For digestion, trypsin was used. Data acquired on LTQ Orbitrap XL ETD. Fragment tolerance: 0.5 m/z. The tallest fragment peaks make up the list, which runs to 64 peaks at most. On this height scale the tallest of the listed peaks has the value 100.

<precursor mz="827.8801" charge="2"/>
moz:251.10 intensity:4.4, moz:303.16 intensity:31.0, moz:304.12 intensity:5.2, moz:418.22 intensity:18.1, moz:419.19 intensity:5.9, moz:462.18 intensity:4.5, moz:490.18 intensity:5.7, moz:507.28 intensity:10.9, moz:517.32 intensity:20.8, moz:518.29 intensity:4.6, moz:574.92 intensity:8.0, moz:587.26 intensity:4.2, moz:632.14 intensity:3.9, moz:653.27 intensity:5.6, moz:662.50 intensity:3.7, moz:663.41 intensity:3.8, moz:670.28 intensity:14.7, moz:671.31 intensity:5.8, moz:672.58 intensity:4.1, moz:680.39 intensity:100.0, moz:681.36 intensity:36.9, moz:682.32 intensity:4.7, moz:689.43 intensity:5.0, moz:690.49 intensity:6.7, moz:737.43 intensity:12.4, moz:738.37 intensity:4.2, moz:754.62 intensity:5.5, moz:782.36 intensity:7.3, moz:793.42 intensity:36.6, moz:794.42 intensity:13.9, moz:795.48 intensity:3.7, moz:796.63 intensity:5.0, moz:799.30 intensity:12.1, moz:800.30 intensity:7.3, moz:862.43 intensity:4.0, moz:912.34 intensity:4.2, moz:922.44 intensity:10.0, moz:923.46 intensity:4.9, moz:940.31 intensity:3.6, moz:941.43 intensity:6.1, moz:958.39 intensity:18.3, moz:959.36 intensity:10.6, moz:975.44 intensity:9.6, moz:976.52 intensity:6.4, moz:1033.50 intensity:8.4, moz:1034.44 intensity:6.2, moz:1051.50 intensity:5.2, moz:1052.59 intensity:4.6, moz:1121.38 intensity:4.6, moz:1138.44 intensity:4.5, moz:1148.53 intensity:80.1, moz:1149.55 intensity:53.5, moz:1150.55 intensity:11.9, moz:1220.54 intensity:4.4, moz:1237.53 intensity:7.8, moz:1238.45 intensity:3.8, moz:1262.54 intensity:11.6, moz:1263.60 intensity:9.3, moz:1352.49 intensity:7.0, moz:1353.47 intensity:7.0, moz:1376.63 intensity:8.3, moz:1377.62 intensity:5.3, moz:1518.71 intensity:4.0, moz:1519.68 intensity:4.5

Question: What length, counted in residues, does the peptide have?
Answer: 13 residues in total.

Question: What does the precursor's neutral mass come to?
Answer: 1653.746 Da, from (m/z − 1.00728) × 2.

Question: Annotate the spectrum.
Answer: a2 at 251.10 | y2 at 303.16 | y3 at 418.22 | y3 M+1 at 419.19 | b4-NH3 at 490.18 | b4 at 507.28 | y4 at 517.32 | y4 M+1 at 518.29 | y9++ at 574.92 | b5-NH3 at 587.26 | y5 at 680.39 | y5 M+1 at 681.36 | y6 at 793.42 | y6 M+1 at 794.42 | b7 at 862.43 | y7 at 922.44 | y7 M+1 at 923.46 | b8-NH3 at 958.39 | b8-NH3 M+1 at 959.36 | b8 at 975.44 | b8 M+1 at 976.52 | y8-H2O at 1033.50 | y8 at 1051.50 | b9-NH3 at 1121.38 | b9 at 1138.44 | y9 at 1148.53 | y9 M+1 at 1149.55 | b10-NH3 at 1220.54 | b10 at 1237.53 | b10 M+1 at 1238.45 | y10 at 1262.54 | y10 M+1 at 1263.60 | b11 at 1352.49 | b11 M+1 at 1353.47 | y11 at 1376.63 | y11 M+1 at 1377.62

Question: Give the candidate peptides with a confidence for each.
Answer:
1) FMNNPT[+27.9949]EIYVDQR (0.90)

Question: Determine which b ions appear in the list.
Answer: b4, b7, b8, b9, b10 and b11.

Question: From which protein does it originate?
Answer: RNA helicase (TCDM_04204, V5B1V6), residues 238 to 250.

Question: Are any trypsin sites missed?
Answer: No.